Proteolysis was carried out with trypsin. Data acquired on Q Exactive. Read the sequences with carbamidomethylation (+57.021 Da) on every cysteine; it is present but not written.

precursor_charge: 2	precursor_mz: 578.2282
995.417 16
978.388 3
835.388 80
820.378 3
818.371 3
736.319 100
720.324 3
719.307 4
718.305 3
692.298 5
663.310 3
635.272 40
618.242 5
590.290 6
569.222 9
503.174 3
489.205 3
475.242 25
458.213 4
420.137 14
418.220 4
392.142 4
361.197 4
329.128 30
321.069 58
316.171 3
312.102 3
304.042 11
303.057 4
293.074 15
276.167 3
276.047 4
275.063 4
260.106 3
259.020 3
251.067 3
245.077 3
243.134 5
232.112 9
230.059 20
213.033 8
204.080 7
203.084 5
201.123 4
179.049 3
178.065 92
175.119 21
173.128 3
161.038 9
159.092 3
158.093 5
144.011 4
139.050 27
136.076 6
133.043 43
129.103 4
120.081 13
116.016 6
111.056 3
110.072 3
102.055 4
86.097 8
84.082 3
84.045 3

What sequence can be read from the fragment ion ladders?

Precursor record: m/z 578.2282 | charge 2+ | neutral mass 1154.442 Da.

y series | from C-terminus | start H2O + H+ (19.018):
y1 175.119: +156.101 = R
y2 361.197: +186.078 = W
y3 418.220: +57.023 = G
y4 475.242: +57.022 = G
y5 635.272: +160.030 = C(+57.02)
y6 736.319: +101.047 = T
y7 835.388: +99.069 = V
y8 995.417: +160.029 = C(+57.02)
From: last y ion; to: whole peptide (MH+); difference: 160.03 = C(+57.02)

From a start of one proton (1.007), the b ions read from the N-terminal end:
b2 321.069: +320.062 = maybe C(+57.02) + C(+57.02)
b3 420.137: +99.068 = V

Match = CCVTCGGWR, mass (calc.) = 1154.442 Da.

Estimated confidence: 0.99
Peaks accounted for: a_1 = 133.043, y_1-17 = 158.093, immonium W = 159.092, internal VT-28 = 173.128, y_1 = 175.119, internal VT = 201.123, internal CV-28 = 232.112, internal CV = 260.106, a_2 = 293.074, b_2-18 = 303.057, b_2 = 321.069, y_2 = 361.197, a_3 = 392.142, y_3 = 418.220, b_3 = 420.137, y_4-17 = 458.213, y_4 = 475.242, y_8-18^2 = 489.205, b_4-18 = 503.174, parent-18^2 = 569.222, y_5-17 = 618.242, y_5 = 635.272, y_6-18 = 718.305, y_6 = 736.319, y_7 = 835.388, y_8-17 = 978.388, y_8 = 995.417